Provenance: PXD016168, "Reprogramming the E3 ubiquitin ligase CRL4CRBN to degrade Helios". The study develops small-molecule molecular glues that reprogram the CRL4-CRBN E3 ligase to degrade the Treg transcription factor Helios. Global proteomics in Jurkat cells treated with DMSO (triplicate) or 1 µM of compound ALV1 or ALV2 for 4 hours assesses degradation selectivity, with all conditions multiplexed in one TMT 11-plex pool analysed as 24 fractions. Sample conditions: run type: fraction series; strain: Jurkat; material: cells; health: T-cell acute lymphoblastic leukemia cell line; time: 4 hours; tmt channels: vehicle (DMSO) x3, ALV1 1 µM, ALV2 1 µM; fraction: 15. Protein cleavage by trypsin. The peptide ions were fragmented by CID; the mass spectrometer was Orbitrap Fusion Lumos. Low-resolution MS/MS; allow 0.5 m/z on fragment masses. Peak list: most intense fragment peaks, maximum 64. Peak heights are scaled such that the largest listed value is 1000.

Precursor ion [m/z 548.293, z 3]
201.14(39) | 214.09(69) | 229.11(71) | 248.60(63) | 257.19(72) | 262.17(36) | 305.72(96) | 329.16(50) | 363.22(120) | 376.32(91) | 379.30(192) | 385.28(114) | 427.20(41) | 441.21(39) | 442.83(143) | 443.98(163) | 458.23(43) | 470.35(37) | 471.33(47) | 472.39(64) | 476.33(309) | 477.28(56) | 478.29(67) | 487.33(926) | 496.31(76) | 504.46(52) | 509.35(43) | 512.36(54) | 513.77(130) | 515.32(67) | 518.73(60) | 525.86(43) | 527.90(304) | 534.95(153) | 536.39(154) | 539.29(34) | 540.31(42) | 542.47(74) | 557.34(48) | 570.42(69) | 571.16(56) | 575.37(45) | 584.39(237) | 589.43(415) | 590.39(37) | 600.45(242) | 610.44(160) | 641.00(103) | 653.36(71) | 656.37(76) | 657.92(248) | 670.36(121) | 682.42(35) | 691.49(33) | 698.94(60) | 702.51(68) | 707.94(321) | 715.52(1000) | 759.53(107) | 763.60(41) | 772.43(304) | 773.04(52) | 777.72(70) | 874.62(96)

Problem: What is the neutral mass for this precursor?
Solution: It comes to 1641.857 Da, via (m/z − 1.00728) × 3.

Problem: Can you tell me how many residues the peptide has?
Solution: Peptide length = 12 residues.

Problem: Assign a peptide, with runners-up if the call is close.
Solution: VNDDLISEFPHK[TMT6plex] (confidence 0.99)

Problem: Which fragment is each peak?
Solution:
214.09: b2
305.72: y3(2+)
329.16: b3
363.22: y7(3+)
376.32: y1
379.30: b7(2+) or y4(2+)
427.20: b4-NH3
443.98: b8(2+) or y5(2+)
487.33: y6(2+)
496.31: y2-NH3
534.95: y7-H2O(2+)
539.29: b5-H2O
540.31: b5-NH3
557.34: b5
600.45: y8(2+)
610.44: y3
653.36: b6-NH3
657.92: y9(2+)
670.36: b6
715.52: y10(2+)
772.43: y11(2+)

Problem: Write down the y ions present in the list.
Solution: y1, y3, y6, y7, y8, y9, y10 and y11.

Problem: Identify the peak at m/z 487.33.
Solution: Ion: y6(2+). m/z: 487.33. Corresponds to the last 6 residues (SEFPHK), charge 2+.

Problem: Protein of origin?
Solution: Disks large homolog 3 (DLG3, Q92796), residues 640 to 651.

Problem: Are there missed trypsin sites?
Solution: No missed sites.